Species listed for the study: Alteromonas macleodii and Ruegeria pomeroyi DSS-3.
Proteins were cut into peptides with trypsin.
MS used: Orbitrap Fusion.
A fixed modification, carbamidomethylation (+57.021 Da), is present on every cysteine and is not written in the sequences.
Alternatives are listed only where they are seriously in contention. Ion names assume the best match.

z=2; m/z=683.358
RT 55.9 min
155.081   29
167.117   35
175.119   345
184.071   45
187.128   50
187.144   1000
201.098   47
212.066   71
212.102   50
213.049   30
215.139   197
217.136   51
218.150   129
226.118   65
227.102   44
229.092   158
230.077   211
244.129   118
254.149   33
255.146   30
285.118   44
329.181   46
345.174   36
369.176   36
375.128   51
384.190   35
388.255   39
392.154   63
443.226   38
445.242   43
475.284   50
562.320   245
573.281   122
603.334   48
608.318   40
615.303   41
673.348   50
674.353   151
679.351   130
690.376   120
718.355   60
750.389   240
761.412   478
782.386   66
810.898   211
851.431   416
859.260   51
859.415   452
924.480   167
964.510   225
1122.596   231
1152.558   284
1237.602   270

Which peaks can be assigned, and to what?
175.12 y1
226.12 b2-18
227.10 b2-17
244.13 b2
384.19 b4-18
608.32 y5
674.35 parent-18^2
679.35 y6
750.39 y7
851.43 y8
964.51 y9
1122.60 y11
1237.60 y12

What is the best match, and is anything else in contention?
KDGTLTAAQGTFR
Chance of being right: 0.99
Probable co-eluting peptide: TINNYAQSSGIAK, 2+, precursor 683.85. Ions: b2 215.14, y2 218.15, b3 329.18, y4 388.26, b4 443.23, y5 475.28, y6 562.32, y7 690.38, y8 761.41, y9 924.48, y11 1152.56